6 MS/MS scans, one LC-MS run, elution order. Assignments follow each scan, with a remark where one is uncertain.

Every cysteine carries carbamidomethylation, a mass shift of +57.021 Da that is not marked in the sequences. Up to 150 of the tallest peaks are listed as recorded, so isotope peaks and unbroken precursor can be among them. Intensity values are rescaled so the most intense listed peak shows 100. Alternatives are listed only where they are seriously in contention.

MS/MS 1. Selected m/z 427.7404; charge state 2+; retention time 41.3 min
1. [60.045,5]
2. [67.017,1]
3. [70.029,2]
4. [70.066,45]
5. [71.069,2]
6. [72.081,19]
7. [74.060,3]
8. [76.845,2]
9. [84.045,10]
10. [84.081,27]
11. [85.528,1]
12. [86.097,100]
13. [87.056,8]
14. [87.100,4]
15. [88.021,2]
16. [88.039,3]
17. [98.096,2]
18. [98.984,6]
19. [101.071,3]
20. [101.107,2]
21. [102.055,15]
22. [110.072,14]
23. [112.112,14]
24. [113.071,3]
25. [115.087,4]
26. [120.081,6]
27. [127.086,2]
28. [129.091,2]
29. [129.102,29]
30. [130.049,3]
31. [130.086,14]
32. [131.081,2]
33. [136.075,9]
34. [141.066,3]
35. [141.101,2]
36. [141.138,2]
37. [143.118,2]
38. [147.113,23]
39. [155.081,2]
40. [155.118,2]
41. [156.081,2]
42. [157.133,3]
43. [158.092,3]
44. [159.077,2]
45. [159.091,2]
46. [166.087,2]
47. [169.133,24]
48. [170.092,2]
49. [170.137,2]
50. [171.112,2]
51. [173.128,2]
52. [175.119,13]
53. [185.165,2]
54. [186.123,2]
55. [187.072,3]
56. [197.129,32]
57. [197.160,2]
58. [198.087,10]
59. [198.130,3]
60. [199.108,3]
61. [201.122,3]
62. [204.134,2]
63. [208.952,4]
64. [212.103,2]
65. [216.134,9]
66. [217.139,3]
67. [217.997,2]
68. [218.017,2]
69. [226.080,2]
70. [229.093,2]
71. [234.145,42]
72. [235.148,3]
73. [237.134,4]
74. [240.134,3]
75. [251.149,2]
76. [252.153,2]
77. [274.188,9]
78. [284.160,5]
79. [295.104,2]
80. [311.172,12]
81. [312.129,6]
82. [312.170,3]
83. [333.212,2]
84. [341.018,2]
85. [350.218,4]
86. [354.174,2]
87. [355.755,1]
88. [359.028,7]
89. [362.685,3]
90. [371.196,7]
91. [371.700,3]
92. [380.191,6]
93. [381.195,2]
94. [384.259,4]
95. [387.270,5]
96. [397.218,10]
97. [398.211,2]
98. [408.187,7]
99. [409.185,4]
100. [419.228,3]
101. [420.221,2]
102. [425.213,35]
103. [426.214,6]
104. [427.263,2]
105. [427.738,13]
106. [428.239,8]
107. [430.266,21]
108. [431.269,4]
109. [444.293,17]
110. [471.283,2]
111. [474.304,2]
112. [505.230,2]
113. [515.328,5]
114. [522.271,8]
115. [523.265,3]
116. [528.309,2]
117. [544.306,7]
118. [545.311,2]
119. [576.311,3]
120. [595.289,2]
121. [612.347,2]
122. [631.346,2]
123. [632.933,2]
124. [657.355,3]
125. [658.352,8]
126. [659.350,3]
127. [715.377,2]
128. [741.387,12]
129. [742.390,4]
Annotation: 60.05 Imm-S | 70.07 Imm-P | 71.07 Imm-P isotope | 72.08 Imm-V | 84.08 Imm-K-NH3 | 86.10 Imm-L/I | 87.06 Imm-N | 87.10 Imm-L/I isotope | 101.11 Imm-K | 112.11 a1 | 129.10 y1-H2O | 130.09 y1-NH3 | 147.11 y1 | 169.13 a2 | 170.14 a2 isotope | 197.13 b2 | 198.13 b2 isotope | 212.10 internal NP | 216.13 y2-H2O | 217.14 y2-H2O isotope | 229.09 internal NN | 234.15 y2 | 235.15 y2 isotope | 284.16 internal PVS | 311.17 b3 | 333.21 y3 | 397.22 a4 | 408.19 b4-NH3 | 419.23 p-NH3²⁺ | 425.21 b4 | 426.21 b4 isotope | 427.74 p²⁺ | 428.24 p²⁺ isotope | 430.27 y4 | 431.27 y4 isotope | 522.27 b5 | 544.31 y5 | 545.31 y5 isotope | 658.35 y6 | 659.35 y6 isotope | 715.38 y7
Matches:
- (+26.02)-LGNNPVSK [likely, 80%]
Measured neutral mass: 853.466 Da

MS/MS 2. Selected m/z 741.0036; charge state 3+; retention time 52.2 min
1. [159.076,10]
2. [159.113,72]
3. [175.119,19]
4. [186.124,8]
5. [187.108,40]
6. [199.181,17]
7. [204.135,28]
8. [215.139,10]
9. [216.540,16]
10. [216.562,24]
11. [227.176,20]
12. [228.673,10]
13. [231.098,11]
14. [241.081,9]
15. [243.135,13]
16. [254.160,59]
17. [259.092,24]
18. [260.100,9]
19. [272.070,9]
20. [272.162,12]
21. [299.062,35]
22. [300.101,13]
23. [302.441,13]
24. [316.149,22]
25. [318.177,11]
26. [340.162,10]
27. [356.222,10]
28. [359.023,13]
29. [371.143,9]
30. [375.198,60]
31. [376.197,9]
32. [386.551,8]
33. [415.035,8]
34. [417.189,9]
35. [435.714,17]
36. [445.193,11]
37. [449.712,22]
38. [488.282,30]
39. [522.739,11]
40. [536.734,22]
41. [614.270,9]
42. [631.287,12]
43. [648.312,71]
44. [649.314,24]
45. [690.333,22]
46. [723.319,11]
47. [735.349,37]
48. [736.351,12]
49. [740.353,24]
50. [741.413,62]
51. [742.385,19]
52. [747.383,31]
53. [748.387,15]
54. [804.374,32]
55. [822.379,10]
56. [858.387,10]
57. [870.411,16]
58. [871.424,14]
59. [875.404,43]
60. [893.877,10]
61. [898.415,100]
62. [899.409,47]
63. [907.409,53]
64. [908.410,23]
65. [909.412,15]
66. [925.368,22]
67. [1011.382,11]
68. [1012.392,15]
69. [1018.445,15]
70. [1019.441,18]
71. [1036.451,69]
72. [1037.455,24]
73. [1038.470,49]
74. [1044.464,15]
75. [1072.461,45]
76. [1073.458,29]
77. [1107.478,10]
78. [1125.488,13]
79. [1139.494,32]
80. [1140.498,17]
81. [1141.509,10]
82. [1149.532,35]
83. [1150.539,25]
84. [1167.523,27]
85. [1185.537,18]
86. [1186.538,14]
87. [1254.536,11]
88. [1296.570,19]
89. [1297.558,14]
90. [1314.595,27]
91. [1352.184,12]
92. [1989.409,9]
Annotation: none
Matches: no reliable match
Measured neutral mass: 2219.989 Da

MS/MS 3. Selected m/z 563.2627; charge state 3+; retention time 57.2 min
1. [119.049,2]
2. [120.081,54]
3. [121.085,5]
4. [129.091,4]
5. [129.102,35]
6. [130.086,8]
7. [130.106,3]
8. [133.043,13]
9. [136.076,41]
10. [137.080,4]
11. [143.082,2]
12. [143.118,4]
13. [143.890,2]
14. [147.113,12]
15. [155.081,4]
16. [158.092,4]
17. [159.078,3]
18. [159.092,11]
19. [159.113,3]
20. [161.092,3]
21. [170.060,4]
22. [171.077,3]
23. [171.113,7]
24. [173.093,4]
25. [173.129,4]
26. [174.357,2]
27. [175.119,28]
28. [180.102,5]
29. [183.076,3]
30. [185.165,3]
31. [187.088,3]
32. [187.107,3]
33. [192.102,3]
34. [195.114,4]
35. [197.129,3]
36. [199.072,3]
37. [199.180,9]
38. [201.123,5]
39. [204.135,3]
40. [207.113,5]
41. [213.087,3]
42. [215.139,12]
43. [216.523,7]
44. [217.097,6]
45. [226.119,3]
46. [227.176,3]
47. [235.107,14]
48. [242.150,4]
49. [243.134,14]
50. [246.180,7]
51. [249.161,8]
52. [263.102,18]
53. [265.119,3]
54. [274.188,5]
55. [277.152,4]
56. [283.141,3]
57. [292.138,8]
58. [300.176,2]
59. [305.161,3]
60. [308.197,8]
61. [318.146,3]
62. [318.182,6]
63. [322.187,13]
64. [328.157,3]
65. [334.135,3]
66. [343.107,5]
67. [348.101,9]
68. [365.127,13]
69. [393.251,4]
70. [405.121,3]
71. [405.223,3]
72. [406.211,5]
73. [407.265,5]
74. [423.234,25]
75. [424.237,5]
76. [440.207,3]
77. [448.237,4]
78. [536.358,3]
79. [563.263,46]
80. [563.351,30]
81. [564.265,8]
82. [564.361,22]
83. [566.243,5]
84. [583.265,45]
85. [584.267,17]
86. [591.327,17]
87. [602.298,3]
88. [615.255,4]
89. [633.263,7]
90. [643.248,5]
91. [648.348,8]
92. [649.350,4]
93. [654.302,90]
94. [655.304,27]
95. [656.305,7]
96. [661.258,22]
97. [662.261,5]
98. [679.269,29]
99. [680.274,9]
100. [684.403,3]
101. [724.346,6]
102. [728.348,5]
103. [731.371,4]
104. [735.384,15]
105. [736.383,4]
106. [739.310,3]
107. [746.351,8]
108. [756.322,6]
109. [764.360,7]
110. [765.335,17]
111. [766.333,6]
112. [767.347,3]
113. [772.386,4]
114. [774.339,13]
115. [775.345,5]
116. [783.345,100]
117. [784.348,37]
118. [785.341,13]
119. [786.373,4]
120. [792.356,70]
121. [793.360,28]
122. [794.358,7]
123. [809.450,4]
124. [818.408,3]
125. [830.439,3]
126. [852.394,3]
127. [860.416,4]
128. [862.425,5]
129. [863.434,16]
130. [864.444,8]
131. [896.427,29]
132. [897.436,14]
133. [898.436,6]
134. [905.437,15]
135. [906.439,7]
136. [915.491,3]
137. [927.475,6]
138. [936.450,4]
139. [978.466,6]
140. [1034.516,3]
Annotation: 120.08 Imm-F | 121.09 Imm-F isotope | 133.04 Imm-C(cam) | 158.09 y1-NH3 | 173.13 internal SL-CO | 175.12 y1 | 199.18 internal LL-CO | 201.12 internal SL | 215.14 internal LE-CO | 227.18 internal LL | 243.13 internal LE | 292.14 y4²⁺ | 305.16 y2-NH3 | 322.19 y2 | 405.22 y3-H2O | 406.21 y3-NH3 | 423.23 y3 | 424.24 y3 isotope | 440.21 y7-NH3²⁺ | 563.26 p³⁺ | 566.24 y4-NH3 | 583.27 y4 | 584.27 y4 isotope | 654.30 y5 | 655.30 y5 isotope | 656.31 y5 2nd isotope | 661.26 b6-H2O | 662.26 b6-H2O isotope | 679.27 b6 | 680.27 b6 isotope | 764.36 a7 | 765.34 y6-H2O | 766.33 y6-H2O isotope | 774.34 b7-H2O | 775.35 b7-H2O isotope | 783.35 y6 | 784.35 y6 isotope | 792.36 b7 | 793.36 b7 isotope | 794.36 b7 2nd isotope | 896.43 y7 | 897.44 y7 isotope | 898.44 y7 2nd isotope | 905.44 b8 | 906.44 b8 isotope
Matches:
- KCS(+27.99)TSSLLEACTFR [unlikely, 25%]
- KCSTS(+27.99)SLLEACTFR [unlikely, 25%]
- KCSTSS(+27.99)LLEACTFR [unlikely, 25%]
- KCST(+27.99)SSLLEACTFR [unlikely, 15%]
Localization is not certain.
Measured neutral mass: 1686.766 Da

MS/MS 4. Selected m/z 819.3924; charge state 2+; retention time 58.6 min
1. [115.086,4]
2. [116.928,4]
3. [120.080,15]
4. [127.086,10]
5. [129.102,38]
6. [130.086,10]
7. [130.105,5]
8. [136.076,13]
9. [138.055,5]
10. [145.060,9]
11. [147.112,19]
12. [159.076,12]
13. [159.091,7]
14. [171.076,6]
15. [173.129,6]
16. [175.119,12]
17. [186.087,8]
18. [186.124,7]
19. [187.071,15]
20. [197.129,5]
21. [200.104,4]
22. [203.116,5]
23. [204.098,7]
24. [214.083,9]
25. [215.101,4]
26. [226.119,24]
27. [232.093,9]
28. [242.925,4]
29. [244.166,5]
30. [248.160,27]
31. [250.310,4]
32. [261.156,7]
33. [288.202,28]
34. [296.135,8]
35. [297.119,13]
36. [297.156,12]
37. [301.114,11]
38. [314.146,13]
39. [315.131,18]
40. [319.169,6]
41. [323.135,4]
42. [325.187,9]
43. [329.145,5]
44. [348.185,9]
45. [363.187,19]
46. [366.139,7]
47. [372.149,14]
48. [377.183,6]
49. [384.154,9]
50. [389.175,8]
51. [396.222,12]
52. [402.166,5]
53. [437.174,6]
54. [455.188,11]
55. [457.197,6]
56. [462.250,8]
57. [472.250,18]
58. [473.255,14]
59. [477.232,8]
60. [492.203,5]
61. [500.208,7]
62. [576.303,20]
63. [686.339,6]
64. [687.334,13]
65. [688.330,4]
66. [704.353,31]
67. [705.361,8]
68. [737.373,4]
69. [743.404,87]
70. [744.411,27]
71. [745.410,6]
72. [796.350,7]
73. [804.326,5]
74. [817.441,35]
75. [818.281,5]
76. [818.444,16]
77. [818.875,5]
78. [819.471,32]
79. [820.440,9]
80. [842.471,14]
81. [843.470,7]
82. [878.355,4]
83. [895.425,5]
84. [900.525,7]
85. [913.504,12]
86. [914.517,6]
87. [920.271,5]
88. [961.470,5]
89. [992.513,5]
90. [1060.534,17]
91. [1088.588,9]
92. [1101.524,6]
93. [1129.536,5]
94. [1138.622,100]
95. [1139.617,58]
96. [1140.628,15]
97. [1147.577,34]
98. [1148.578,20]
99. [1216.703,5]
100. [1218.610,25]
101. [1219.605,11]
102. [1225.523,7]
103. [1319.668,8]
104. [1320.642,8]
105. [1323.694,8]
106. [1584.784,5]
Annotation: none
Matches: no reliable match
Measured neutral mass: 1636.770 Da

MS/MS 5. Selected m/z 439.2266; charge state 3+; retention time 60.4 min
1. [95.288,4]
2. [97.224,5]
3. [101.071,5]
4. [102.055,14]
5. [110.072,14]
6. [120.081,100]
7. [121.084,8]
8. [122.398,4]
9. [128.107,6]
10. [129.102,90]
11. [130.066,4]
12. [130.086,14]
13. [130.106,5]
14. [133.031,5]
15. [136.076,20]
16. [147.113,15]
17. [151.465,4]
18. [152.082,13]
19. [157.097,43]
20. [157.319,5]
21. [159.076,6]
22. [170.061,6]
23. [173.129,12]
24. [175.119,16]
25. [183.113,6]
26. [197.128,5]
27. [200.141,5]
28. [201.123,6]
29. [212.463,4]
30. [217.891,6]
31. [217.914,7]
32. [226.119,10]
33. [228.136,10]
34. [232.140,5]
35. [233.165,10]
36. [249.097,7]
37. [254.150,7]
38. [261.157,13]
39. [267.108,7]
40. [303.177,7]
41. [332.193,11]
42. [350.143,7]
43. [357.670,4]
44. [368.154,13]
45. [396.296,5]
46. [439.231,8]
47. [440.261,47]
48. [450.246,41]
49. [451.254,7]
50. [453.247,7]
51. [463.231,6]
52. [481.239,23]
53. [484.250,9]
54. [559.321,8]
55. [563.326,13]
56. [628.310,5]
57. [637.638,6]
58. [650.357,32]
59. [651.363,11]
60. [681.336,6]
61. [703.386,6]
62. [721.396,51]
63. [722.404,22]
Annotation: 102.06 Imm-E | 110.07 Imm-H | 120.08 Imm-F | 121.08 Imm-F isotope | 129.10 y1-H2O | 130.09 y1-NH3 | 130.11 y1-H2O isotope | 147.11 y1 | 152.08 a1 | 249.10 b2-H2O | 261.16 y2 | 267.11 b2 | 332.19 y3 | 350.14 b3-H2O | 368.15 b3 | 453.25 a4 | 463.23 b4-H2O | 481.24 b4 | 559.32 y5 | 628.31 b5
Matches:
- (+42.01)-HSTIFENLANK [probable, 85%]
Cleavages seen: 8 of 10
Measured neutral mass: 1314.658 Da

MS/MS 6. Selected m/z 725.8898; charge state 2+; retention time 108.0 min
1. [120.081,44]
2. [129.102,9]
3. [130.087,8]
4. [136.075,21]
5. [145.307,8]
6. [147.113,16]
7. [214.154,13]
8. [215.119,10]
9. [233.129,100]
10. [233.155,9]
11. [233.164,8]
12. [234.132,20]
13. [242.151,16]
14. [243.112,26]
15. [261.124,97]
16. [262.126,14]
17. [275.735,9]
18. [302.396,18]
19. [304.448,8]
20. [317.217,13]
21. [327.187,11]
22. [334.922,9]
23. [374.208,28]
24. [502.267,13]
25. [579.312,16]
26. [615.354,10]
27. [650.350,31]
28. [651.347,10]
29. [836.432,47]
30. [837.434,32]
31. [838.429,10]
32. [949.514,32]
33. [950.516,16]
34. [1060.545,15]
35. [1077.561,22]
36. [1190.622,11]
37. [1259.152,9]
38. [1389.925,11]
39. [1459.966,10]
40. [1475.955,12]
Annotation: 120.08 Imm-F | 129.10 y1-H2O | 130.09 y1-NH3 | 147.11 y1 | 214.15 internal IQ-CO | 233.13 a2 | 234.13 a2 isotope | 242.15 internal IQ | 243.11 b2-H2O | 261.12 b2 | 262.13 b2 isotope | 317.22 y3 | 374.21 b3 | 502.27 b4 | 579.31 y5 | 615.35 b5 | 650.35 y6 | 836.43 y7 | 837.43 y7 isotope | 949.51 y8 | 950.52 y8 isotope | 1060.55 y9-NH3
Matches:
- (+42.01)-AFIQLWAFDAVK [probable, 85%]
Cleavages seen: 8 of 11
Measured neutral mass: 1449.765 Da

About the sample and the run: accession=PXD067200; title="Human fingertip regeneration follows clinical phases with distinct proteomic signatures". Source species: Homo sapiens. Proteolysis: trypsin. Source instrument: Q Exactive HF.